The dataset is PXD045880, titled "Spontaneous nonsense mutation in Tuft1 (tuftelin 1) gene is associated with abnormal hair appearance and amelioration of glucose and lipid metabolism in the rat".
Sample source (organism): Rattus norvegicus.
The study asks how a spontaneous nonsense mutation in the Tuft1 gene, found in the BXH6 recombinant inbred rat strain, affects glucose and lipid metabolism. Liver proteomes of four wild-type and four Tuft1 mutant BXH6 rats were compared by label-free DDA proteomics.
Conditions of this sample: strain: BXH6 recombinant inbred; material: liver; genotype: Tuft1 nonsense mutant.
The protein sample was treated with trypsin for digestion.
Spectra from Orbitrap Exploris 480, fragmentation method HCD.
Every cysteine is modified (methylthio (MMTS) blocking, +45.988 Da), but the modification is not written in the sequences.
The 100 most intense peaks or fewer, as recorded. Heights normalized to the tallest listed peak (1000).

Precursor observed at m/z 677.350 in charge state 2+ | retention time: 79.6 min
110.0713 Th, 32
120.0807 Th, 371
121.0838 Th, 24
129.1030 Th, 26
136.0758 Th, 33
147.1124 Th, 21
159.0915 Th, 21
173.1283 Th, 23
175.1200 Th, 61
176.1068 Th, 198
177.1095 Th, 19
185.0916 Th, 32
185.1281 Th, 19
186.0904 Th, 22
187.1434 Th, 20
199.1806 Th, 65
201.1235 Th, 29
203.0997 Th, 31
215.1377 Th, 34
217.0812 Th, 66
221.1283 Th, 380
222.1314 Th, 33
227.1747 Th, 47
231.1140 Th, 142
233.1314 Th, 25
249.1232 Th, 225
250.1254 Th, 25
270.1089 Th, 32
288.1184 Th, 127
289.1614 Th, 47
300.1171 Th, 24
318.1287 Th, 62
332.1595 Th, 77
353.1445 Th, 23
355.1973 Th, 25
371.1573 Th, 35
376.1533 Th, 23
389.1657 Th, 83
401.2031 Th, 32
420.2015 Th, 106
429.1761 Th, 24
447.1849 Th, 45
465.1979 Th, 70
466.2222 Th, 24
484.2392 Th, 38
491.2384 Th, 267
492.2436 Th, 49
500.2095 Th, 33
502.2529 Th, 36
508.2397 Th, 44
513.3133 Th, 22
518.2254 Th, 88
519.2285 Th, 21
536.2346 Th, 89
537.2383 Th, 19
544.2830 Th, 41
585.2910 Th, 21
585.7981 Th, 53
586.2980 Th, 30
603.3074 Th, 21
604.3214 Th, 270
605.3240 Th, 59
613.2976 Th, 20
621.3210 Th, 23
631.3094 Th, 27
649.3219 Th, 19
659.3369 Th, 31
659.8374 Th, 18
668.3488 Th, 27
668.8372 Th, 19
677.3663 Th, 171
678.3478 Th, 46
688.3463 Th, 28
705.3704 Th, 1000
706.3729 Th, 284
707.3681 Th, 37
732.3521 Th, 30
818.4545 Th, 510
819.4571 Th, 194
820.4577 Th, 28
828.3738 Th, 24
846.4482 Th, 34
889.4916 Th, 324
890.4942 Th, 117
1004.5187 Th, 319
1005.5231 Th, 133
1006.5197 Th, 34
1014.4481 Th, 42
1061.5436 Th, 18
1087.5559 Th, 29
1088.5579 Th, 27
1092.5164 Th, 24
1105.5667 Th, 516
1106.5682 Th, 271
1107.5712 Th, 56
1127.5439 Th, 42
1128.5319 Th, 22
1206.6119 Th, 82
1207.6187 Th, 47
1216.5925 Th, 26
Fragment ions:
- imm F, 120.0807
- imm F isotope, 121.0838
- y1, 175.1200
- internal AI, 185.1281
- internal IT-28, 187.1434
- internal IT, 215.1377
- internal TD, 217.0812
- a2, 221.1283
- a2 isotope, 222.1314
- b2-18, 231.1140
- b2, 249.1232
- b2 isotope, 250.1254
- internal TDA-18, 270.1089
- internal TDA, 288.1184
- y2, 289.1614
- internal TTD-18, 300.1171
- internal TTD, 318.1287
- b3-18, 332.1595
- internal TTDA, 389.1657
- internal TDAI, 401.2031
- y3, 420.2015
- b4-18, 447.1849
- b4, 465.1979
- y4, 491.2384
- y4 isotope, 492.2436
- a5, 508.2397
- b5-18, 518.2254
- b5-18 isotope, 519.2285
- b5, 536.2346
- b5 isotope, 537.2383
- y10-18^2, 544.2830
- y5, 604.3214
- y5 isotope, 605.3240
- a6, 621.3210
- b6-18, 631.3094
- b6, 649.3219
- precursor-17^2, 668.8372
- y6-17, 688.3463
- y6, 705.3704
- y6 isotope, 706.3729
- b7-18, 732.3521
- y7, 818.4545
- y7 isotope, 819.4571
- y7 2nd isotope, 820.4577
- y8, 889.4916
- y8 isotope, 890.4942
- y9, 1004.5187
- y9 isotope, 1005.5231
- y9 2nd isotope, 1006.5197
- y10-18, 1087.5559
- y10-18 isotope, 1088.5579
- y10, 1105.5667
- y10 isotope, 1106.5682
- y10 2nd isotope, 1107.5712
- y11, 1206.6119
- y11 isotope, 1207.6187
Peptide: FTTDAITLAMNR
How sure: 99%
Competing matches: none in contention
PTMs: none; Calculated mass: 1352.6758 Da; Share of listed intensity explained: 82%; Cleavages seen: 11 of 11; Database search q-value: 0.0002; Source protein: Proteasome subunit beta type-9 (Psmb9, P28077); Protein positions: 174-185; Organism: Rattus norvegicus; Precursor neutral mass: 1352.685 Da; Stretches of unproven order: none